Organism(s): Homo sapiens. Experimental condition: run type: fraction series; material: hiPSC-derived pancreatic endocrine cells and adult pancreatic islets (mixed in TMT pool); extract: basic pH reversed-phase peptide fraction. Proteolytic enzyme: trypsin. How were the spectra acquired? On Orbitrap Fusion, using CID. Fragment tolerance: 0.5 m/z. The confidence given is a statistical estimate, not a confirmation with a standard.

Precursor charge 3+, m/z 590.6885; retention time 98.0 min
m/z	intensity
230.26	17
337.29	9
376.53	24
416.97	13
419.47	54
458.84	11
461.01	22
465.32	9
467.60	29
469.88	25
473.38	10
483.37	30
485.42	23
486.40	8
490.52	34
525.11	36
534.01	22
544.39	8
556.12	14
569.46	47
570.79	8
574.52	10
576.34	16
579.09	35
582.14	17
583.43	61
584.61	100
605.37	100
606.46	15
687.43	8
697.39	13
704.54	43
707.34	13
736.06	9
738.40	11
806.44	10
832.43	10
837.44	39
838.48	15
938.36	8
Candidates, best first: {"[TMT6plex]-AALVPGVTQVDNK[TMT6plex]": "99%"}
Calculated monoisotopic mass: 1769.0453 Da
Mass error: -0.9 ppm
Explained intensity: 72%
Cleavages seen: 9 of 12
From protein: Ribosome assembly protein METTL17, mitochondrial (METTL17, Q9H7H0)
Protein's organism: Homo sapiens
Ion assignments:
230.26	17	none
337.29	9	none
376.53	24	y1
416.97	13	y5²⁺
419.47	54	b7²⁺
458.84	11	none
461.01	22	b8-H2O²⁺
465.32	9	none
467.60	29	y6²⁺
469.88	25	b8²⁺
473.38	10	y2-NH3
483.37	30	none
485.42	23	b3
486.40	8	b3 isotope
490.52	34	y2
525.11	36	b9-H2O²⁺
534.01	22	b9²⁺
544.39	8	none
556.12	14	none
569.46	47	none
570.79	8	none
574.52	10	b10-H2O²⁺
576.34	16	none
579.09	35	none
582.14	17	none
583.43	61	b10²⁺
584.61	100	b4
605.37	100	y3
606.46	15	y3 isotope
687.43	8	y4-NH3
697.39	13	none
704.54	43	y4
707.34	13	none
736.06	9	none
738.40	11	b6
806.44	10	none
832.43	10	y5
837.44	39	b7
838.48	15	b7 isotope
938.36	8	none